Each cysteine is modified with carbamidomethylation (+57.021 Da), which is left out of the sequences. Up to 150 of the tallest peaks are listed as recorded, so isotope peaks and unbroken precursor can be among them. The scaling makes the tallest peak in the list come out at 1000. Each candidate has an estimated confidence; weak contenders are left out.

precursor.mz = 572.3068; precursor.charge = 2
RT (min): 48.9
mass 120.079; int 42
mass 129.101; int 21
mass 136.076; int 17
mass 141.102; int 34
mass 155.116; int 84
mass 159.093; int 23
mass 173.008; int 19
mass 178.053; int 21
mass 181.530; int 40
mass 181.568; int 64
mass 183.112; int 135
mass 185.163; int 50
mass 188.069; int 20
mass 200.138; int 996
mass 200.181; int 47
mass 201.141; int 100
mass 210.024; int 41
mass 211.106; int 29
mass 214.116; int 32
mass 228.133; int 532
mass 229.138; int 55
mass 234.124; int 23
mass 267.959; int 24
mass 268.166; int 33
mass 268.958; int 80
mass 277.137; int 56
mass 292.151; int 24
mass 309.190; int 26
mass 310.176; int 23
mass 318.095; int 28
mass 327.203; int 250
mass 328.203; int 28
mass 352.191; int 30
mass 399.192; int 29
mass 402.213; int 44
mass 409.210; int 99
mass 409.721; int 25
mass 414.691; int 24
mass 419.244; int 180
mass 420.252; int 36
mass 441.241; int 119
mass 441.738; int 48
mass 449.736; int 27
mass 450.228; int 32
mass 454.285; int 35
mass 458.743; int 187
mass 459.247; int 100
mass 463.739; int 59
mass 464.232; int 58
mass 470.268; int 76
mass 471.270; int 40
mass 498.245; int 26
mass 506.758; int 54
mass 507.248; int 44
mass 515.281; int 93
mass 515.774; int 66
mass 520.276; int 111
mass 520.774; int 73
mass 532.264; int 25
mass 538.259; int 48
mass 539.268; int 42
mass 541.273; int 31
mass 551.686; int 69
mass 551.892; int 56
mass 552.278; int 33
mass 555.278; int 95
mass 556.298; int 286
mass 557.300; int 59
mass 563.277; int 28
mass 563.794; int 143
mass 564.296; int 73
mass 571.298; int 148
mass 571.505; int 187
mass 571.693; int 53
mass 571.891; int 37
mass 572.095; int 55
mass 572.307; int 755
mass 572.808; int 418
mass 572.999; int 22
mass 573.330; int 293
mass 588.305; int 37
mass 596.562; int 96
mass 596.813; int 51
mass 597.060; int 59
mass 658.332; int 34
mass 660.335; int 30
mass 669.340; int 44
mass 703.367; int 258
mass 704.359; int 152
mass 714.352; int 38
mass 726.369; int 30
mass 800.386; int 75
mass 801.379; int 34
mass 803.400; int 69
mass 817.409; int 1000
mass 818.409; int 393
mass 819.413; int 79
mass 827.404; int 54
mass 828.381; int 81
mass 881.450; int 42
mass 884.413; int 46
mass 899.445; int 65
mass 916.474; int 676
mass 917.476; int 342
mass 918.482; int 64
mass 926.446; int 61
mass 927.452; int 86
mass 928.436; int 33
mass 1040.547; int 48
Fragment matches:
419.244	y3
556.298	y4
703.367	y5
352.191	y5(2+)
817.409	y6
409.210	y6(2+)
916.474	y7
458.743	y7(2+)
515.281	y8(2+)
228.133	b2
327.203	b3
441.241	b4
588.305	b5
506.758	b8(2+)
402.213	y3-NH3
800.386	y6-NH3
899.445	y7-NH3
450.228	y7-NH3(2+)
211.106	b2-NH3
309.190	b3-H2O
310.176	b3-NH3
498.245	b8-NH3(2+)
200.138	a2
563.794	prec-NH3(2+)
572.307	prec(2+)
214.116	internal VN
555.278	internal NFHR
120.079	imm(F)
201.141	a2 iso1
229.138	b2 iso1
328.203	b3 iso1
459.247	y7(2+) iso1
557.300	y4 iso1
564.296	prec-NH3(2+) iso1
572.808	prec(2+) iso1
818.409	y6 iso1
819.413	y6 iso2
917.476	y7 iso1
918.482	y7 iso2
Peptide call: NLVNFHRMI (prob. 99%)
Monoisotopic mass: 1142.6019 Da
Precursor error: -2.5 ppm
Bond coverage: 7 of 8

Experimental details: Taxon: Homo sapiens. Conditions of this sample: material: tear fluid; extract: endogenous peptides (10 kDa filtrate). These are peptides measured without any protease digest. The spectra come from Orbitrap Eclipse, and fragmentation was by HCD.